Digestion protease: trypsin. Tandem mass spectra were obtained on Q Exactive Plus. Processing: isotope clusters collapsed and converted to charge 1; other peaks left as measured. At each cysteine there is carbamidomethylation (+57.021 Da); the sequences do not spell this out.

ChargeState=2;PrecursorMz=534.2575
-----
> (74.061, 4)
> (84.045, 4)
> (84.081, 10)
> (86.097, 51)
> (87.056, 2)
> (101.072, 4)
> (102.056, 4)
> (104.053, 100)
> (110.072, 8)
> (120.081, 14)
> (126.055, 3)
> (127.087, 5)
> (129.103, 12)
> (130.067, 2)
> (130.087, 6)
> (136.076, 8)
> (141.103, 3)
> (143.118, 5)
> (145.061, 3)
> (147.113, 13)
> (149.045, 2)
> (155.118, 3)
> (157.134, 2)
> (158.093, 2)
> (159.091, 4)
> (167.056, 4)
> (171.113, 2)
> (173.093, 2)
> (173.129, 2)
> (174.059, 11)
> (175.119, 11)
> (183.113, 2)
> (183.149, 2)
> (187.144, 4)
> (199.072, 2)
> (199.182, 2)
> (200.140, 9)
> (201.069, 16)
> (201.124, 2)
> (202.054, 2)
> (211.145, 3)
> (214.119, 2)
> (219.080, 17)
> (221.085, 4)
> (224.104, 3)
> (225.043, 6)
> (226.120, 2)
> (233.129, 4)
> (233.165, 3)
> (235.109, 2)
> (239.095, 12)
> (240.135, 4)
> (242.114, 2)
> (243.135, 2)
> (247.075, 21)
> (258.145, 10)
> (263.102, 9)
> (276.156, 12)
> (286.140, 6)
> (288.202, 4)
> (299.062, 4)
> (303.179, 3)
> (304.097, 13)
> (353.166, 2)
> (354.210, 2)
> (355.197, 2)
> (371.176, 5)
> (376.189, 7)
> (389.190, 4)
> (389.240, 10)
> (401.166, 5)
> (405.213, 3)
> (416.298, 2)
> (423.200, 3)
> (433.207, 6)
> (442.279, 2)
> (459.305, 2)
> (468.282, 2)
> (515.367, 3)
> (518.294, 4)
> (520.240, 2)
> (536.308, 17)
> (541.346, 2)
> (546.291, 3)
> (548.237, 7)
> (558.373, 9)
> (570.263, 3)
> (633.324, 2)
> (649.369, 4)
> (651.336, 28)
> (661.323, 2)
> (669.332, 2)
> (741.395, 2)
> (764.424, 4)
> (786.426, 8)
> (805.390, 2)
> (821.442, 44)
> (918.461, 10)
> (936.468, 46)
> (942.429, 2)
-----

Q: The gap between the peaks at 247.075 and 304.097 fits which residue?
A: Peak-to-peak difference 57.022; matches glycine (G), residue mass 57.021.

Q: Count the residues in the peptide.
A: Number of residues: 9.

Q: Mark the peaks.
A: 147.113: y1 +K, 276.156: y2 +E, 389.240: y3 +L, 536.308: y4 +F, 651.336: y5 +D, 764.424: y6 +I, 821.442: y7 +G, 936.468: y8 +D, 247.075: b2 +MD, 304.097: b3 +G, 129.103: y1-H2O, 130.087: y1-NH3, 258.145: y2-H2O, 518.294: y4-H2O, 633.324: y5-H2O, 918.461: y8-H2O, 219.080: a2, 143.118: internal-GI-CO, 171.113: internal-GI, 235.109: internal-DF-CO, 243.135: internal-LE, 263.102: internal-DF, 286.140: internal-DGI, 376.189: internal-IDF, 401.166: internal-DGID, 433.207: internal-GIDF, 84.045: immonium E-H2O, 84.081: immonium K-NH3, 86.097: immonium L/I, 102.056: immonium E, 104.053: immonium M, 120.081: immonium F

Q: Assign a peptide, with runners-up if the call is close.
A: MDGIDFLEK - 0.99

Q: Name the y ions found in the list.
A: y1, y2, y3, y4, y5, y6, y7 and y8.

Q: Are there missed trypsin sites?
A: The peptide contains none.